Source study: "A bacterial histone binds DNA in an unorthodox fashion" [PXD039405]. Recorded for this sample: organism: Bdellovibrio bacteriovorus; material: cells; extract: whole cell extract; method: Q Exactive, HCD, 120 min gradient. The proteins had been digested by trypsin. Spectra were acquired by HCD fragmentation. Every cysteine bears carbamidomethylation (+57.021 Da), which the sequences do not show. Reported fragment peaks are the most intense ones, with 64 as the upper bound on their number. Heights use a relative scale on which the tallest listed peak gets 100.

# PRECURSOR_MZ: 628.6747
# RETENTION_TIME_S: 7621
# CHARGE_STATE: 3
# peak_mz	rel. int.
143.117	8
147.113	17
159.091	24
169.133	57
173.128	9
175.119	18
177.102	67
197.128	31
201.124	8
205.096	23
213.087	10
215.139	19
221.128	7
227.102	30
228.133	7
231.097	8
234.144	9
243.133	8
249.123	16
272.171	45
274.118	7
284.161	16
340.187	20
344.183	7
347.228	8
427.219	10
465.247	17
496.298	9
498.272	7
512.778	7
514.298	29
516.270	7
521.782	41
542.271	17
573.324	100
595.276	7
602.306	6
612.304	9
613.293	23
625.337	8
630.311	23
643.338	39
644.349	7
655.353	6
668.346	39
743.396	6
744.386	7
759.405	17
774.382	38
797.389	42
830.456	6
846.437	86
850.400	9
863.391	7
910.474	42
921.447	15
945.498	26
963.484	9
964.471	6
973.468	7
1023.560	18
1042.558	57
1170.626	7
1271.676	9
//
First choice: LNATTELVPVSWPEISK
Estimated probability: 0.99
Monoisotopic mass: 1883.0040 Da
Mass error: -0.9 ppm
Cleavages seen: 11 of 16
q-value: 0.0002
Protein's organism: Bdellovibrio bacteriovorus
Measured neutral mass: 1883.002 Da
Labelled peaks: 147.11 is y(1); 159.09 is W immonium; 228.13 is b(2); 234.14 is y(2); 284.16 is internal PVS; 340.19 is internal PEI; 344.18 is internal TEL; 347.23 is y(3); 427.22 is internal PEIS; 512.78 is y(9)-H2O(2+); 521.78 is y(9)(2+); 573.32 is y(5); 612.30 is b(6)-H2O; 630.31 is b(6); 743.40 is b(7); 759.41 is y(6); 846.44 is y(7); 945.50 is y(8); 1042.56 is y(9)